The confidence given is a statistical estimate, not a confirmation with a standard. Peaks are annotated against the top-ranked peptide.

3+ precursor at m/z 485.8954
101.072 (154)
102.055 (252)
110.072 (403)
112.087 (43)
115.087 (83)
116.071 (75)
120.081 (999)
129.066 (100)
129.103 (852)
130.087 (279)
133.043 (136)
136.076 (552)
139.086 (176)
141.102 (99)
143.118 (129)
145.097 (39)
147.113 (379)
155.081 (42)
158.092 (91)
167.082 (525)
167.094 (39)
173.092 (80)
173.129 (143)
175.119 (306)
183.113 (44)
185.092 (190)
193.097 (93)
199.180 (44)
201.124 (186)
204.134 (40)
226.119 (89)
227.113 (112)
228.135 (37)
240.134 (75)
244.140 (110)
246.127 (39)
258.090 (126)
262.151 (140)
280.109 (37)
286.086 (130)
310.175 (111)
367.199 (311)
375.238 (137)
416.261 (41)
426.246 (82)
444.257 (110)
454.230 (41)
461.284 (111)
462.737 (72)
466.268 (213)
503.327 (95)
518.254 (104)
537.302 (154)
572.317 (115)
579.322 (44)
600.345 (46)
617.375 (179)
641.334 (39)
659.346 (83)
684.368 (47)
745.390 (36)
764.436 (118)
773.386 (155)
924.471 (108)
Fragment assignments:
mz,ion
175.119,y1 +R
262.151,y2 +S
375.238,y3 +I
503.327,y4 +K
617.375,y5 +N
764.436,y6 +F
924.471,y7 +C[Carbamidomethyl]
462.737,y7 2+
158.092,y1-NH3
244.140,y2-H2O
600.345,y5-NH3
454.230,y7-NH3 2+
518.254,y8-H2O 2+
286.086,b2-H2O
102.055,immonium E
112.087,immonium R-NH3
120.081,immonium F
133.043,immonium C(cam)
Best candidate: [Carbamyl]-EMVEC[Carbamidomethyl]FNKISR
Assignment confidence: near certain
Formula: C60H98N18O20S2
Mass error: -0.2 ppm
Bond coverage: 7 of 10
From protein: Delta(3,5)-Delta(2,4)-dienoyl-CoA isomerase, mitochondrial (ECH1, Q13011)
Location: 88-98
Taxon: Homo sapiens
Measured neutral mass: 1454.664 Da
Order not shown by the fragments: E1-E4

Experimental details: The sample under study is from Homo sapiens. Conditions of this sample: material: peripheral blood mononuclear cells; treatment: untreated control; extract: cytoplasmic proteins; method: LC-MS/MS, Q Exactive. Enzyme: trypsin. The spectra were recorded with HCD fragmentation.